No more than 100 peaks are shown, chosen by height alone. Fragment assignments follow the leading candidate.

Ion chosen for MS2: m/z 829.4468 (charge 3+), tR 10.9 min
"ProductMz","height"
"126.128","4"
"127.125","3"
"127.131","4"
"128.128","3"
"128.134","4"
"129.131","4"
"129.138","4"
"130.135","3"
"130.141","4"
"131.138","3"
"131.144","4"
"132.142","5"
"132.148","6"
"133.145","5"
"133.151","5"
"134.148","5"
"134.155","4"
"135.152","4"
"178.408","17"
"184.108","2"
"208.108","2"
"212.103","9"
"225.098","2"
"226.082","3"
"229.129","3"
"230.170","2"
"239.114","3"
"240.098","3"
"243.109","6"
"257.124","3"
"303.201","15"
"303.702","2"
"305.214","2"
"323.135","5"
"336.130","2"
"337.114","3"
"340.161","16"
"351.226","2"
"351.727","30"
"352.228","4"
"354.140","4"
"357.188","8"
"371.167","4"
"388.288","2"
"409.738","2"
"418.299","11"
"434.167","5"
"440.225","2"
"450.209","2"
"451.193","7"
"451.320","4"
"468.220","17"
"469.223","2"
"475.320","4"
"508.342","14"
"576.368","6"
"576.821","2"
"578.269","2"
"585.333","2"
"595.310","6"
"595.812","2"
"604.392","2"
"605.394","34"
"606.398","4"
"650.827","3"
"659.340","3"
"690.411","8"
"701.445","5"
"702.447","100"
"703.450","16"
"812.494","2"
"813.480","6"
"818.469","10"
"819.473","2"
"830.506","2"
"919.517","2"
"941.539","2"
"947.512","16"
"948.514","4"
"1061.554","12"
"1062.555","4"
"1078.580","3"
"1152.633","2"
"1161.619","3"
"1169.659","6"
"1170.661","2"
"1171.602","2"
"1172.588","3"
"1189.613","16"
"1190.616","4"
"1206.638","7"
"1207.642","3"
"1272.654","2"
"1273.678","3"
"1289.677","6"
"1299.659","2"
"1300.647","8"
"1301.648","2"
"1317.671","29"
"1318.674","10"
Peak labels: 126.128 = reporter; 127.125 = reporter; 127.131 = reporter; 128.128 = reporter; 128.134 = reporter; 129.131 = reporter; 129.138 = reporter; 130.135 = reporter; 130.141 = reporter; 131.138 = reporter; 131.144 = reporter; 132.142 = reporter; 132.148 = reporter; 133.145 = reporter; 133.151 = reporter; 134.148 = reporter; 134.155 = reporter; 135.152 = reporter; 184.108 = internal-PN-CO; 212.103 = internal-PN; 229.129 = internal-QQ-CO; 243.109 = internal-NQ; 257.124 = internal-QQ; 303.201 = y3++; 303.702 = y3++ isotope; 305.214 = intact tag; 340.161 = internal-QPN; 351.727 = y4++; 352.228 = y4++ isotope; 371.167 = internal-NQQ; 418.299 = b1; 451.320 = y1; 468.220 = internal-NQQP; 469.223 = internal-NQQP isotope; 475.320 = b2; 508.342 = y2; 576.368 = b3; 576.821 = y8-NH3++; 585.333 = y8++; 605.394 = y3; 606.398 = y3 isotope; 690.411 = b4; 702.447 = y4; 703.450 = y4 isotope; 813.480 = y5-NH3; 818.469 = b5; 819.473 = b5 isotope; 919.517 = a6; 941.539 = y6-NH3; 947.512 = b6; 948.514 = b6 isotope; 1061.554 = b7; 1062.555 = b7 isotope; 1152.633 = y8-NH3; 1161.619 = a8; 1169.659 = y8; 1170.661 = y8 isotope; 1171.602 = b8-H2O; 1172.588 = b8-NH3; 1189.613 = b8; 1190.616 = b8 isotope; 1289.677 = a9; 1299.659 = b9-H2O; 1300.647 = b9-NH3; 1301.648 = b9-NH3 isotope; 1317.671 = b9; 1318.674 = b9 isotope
Putative IDs:
* [+304.2071]-LGTNQENQQPNQQPPGK[+304.2071] (confident)
Modified residues: a TMTpro tag on the N-terminus and a TMTpro tag on K17
Calculated mass: 2485.3170 Da
Mass error: +0.6 ppm
Explained intensity: 82%
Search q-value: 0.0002
Neutral mass: 2485.319 Da
Stretches of unproven order: P10-Q13

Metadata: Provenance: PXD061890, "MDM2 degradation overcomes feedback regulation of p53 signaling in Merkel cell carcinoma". The biological material was derived from Homo sapiens. Digest: trypsin. Precursors were fragmented using HCD; instrument: Orbitrap Fusion Lumos.